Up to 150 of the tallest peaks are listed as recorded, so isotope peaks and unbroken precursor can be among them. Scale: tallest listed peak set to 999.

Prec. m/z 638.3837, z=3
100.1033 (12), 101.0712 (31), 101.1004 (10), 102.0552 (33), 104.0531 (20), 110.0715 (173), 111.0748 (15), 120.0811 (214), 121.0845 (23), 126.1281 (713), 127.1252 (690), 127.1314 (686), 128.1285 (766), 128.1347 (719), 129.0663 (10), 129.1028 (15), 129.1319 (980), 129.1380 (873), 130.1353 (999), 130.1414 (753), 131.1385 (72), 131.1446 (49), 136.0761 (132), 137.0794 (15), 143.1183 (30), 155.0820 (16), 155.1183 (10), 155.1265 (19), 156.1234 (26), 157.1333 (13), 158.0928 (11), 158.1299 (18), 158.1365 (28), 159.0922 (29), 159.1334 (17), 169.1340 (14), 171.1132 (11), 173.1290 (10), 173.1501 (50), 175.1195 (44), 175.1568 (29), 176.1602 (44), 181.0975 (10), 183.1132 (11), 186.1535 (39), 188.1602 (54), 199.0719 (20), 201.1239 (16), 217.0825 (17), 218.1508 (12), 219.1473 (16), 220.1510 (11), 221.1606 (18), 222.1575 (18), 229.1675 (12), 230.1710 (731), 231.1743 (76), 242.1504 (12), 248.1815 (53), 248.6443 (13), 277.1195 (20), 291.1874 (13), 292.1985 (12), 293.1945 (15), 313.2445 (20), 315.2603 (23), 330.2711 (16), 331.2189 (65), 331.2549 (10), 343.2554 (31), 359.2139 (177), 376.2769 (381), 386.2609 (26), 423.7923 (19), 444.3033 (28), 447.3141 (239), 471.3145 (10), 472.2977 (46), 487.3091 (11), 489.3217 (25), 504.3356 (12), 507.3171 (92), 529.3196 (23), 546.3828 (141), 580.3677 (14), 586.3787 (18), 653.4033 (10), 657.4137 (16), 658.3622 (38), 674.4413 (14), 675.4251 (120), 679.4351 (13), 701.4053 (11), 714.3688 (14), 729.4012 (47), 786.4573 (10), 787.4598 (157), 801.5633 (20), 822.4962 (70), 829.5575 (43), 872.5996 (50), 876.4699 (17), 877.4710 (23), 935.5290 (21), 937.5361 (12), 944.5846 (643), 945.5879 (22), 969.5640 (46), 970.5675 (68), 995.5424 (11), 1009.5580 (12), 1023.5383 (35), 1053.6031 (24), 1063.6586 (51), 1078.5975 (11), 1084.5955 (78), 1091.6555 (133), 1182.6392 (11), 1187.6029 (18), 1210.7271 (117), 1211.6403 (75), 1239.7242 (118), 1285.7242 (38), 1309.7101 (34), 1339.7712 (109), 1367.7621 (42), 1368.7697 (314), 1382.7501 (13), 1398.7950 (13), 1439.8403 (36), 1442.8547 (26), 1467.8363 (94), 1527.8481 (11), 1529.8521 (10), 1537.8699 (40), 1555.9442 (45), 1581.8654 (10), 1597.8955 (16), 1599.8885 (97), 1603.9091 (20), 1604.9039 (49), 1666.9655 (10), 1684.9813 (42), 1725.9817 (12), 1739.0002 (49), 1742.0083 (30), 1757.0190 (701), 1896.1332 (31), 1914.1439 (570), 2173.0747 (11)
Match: [TMT6plex]-EIK[TMT6plex]DFFEVAK[TMT6plex] 0.99
PTMs: a TMT 6/10/11-plex tag on the N-terminus, a TMT 6/10/11-plex tag on K3 and a TMT 6/10/11-plex tag on K10
Molecular formula: C82[13C]12H148N15[15N]3O23
Backbone bonds with an ion: 9 of 9
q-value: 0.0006
From protein: Exocyst complex component 1 (EXOC1, Q9NV70)
Taxon: Homo sapiens
Precursor neutral mass: 1912.129 Da
Order taken from the database: none
Fragment ions:
  376.2769 y1
  447.3141 y2
  546.3828 y3
  675.4251 y4
  822.4962 y5
  969.5640 y6
  1084.5955 y7
  359.2139 b1
  472.2977 b2
  829.5575 b3
  944.5846 b4
  1091.6555 b5
  1367.7621 b7
  1537.8699 b9
  657.4137 y4-H2O
  331.2189 a1
  444.3033 a2
  801.5633 a3
  1063.6586 a5
  1339.7712 a7
  586.3787 internal IK[TMT6plex]D
  102.0552 immonium E
  120.0811 immonium F
  230.1710 intact tag
  126.1281 tag reporter
  127.1252 tag reporter
  127.1314 tag reporter
  128.1285 tag reporter
  128.1347 tag reporter
  129.1319 tag reporter
  129.1380 tag reporter
  130.1353 tag reporter
  130.1414 tag reporter
  131.1385 tag reporter
  131.1446 tag reporter
  121.0845 immonium F isotope
  231.1743 intact tag isotope
  945.5879 b4 isotope

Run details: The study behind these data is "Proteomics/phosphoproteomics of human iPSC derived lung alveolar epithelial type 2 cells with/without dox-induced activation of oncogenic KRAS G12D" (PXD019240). Organism of origin: Homo sapiens. The protease here was trypsin. MS instrument: Q Exactive HF-X. The peak lists were processed by MaxQuant, which moves fragments of known charge to their 1+ m/z.